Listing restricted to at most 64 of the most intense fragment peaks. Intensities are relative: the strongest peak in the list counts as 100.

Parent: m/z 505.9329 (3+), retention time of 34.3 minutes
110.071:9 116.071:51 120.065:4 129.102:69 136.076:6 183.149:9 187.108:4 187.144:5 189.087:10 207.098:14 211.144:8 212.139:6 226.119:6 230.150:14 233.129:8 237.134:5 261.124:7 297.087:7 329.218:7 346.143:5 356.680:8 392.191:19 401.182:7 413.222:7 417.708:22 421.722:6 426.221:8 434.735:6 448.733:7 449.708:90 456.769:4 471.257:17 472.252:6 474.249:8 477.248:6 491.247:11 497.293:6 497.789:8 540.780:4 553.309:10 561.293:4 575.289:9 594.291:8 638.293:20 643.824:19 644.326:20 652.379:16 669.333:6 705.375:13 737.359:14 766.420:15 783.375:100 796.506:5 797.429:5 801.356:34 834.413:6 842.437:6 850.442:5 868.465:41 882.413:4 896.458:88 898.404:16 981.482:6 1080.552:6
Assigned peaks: 120.065 -> y(1)+, 207.098 -> y(2)+, 705.375 -> y(7)+, 842.437 -> y(8)+, 421.722 -> y(8)++, 471.257 -> y(9)++, 594.291 -> y(11)++, 643.824 -> y(12)++, 472.252 -> y(13)+++, 230.150 -> b(2)+, 329.218 -> b(3)+, 575.289 -> b(5)+, 189.087 -> y(2)-H2O+, 212.139 -> b(2)-H2O+, 110.071 -> Imm-H, 644.326 -> y(12)++ M+1
Interpretation: TKVMDVHDGKVVST
Chance of being right: 90%
Modifications: none
Calculated monoisotopic mass: 1514.7763 Da
Share of listed intensity explained: 17%
Cleavages seen: 8 of 13
Protein's organism: Homo sapiens
Order not shown by the fragments: M4-D5, D8-V12

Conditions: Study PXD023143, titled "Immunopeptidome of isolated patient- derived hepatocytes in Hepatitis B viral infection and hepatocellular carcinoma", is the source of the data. Sample origin: Homo sapiens. Recorded for this sample: extract: HLA-I bound peptides (immunoprecipitation). The peptides were analyzed without enzymatic digestion. For these measurements the instrument was Orbitrap Fusion Lumos and fragmentation was done by HCD.